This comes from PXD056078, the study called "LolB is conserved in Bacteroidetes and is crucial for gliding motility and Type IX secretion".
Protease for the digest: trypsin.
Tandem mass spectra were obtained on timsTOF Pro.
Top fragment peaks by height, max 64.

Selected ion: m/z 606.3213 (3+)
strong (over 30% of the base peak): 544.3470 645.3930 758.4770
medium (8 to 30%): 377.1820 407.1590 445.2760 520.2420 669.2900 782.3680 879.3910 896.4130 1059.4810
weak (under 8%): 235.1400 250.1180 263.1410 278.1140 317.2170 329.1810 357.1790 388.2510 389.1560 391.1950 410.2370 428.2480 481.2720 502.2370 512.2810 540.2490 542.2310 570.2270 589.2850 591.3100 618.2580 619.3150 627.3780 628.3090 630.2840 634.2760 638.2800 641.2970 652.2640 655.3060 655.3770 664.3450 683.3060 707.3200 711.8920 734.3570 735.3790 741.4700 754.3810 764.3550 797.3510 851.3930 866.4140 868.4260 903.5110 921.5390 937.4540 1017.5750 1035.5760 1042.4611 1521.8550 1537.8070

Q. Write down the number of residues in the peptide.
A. It contains 16 residues.

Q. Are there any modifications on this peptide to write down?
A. None.

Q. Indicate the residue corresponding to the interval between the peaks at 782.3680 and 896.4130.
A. The gap is 114.0450, which matches asparagine (N), residue mass 114.0429.

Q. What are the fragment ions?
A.
235.1400 a(2)
250.1180 int(NY-CO)
263.1410 b(2)
278.1140 int(NY)
317.2170 y(3)
329.1810 int(TVGA)
357.1790 int(ELN)
377.1820 b(3)
388.2510 y(4)
391.1950 int(LNY)
407.1590 int(NYE)
428.2480 y(5)-NH3
445.2760 y(5)
520.2420 int(NYEL)
540.2490 b(4)
544.3470 y(6)
627.3780 y(7)-H2O
641.2970 a(5)
645.3930 y(7)
652.2640 b(5)-NH3
669.2900 b(5)
711.8920 y(13)-H2O(2+)
754.3810 a(6)
758.4770 y(8)
764.3550 b(6)-H2O
782.3680 b(6)
868.4260 a(7)
879.3910 b(7)-NH3
896.4130 b(7)
921.5390 y(9)
1017.5750 y(10)-H2O
1035.5760 y(10)
1042.4611 b(8)-NH3
1059.4810 b(8)
1537.8070 y(14)-NH3

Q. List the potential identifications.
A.
- YVNYELNYLTVGAVAK (confident)

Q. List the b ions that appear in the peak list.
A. b2, b3, b4, b5, b6, b7 and b8.

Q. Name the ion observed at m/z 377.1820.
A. m/z 377.1820, ion b(3), the first 3 residues (YVN), charge 1+.

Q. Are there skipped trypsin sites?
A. None were missed.